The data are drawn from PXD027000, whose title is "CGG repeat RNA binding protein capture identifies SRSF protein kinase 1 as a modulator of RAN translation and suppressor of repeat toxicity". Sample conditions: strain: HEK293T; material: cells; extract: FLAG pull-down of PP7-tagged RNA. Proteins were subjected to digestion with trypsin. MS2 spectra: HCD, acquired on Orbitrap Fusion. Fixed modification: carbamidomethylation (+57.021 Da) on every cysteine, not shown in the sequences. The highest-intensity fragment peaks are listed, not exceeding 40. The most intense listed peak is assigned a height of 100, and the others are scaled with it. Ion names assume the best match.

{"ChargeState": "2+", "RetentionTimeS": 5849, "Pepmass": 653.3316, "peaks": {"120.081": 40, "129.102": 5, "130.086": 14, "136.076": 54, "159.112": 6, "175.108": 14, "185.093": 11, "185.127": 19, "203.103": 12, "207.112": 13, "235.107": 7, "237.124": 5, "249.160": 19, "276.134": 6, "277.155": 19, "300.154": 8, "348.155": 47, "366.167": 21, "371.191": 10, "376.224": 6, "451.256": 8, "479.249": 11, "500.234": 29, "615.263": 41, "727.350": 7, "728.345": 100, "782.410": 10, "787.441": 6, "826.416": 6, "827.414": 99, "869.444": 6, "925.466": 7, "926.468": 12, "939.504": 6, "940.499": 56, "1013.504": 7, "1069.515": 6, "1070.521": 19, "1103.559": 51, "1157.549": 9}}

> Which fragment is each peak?
immonium Y at 136.076, a_2+ at 175.108, b_2-H2O+ at 185.093, y_1+ at 185.127, b_2+ at 203.103, internal-YL-CO at 249.160, internal-YL at 277.155, y_2+ at 300.154, b_3-H2O+ at 348.155, b_3+ at 366.167, y_3+ at 371.191, internal-YLV at 376.224, a_4+ at 451.256, b_4+ at 479.249, y_4+ at 500.234, y_5+ at 615.263, y_6+ at 728.345, y_7+ at 827.414, y_8+ at 940.499, y_9+ at 1103.559

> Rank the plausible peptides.
TTYLVLDEADR[+10.0083] (confidence 0.99)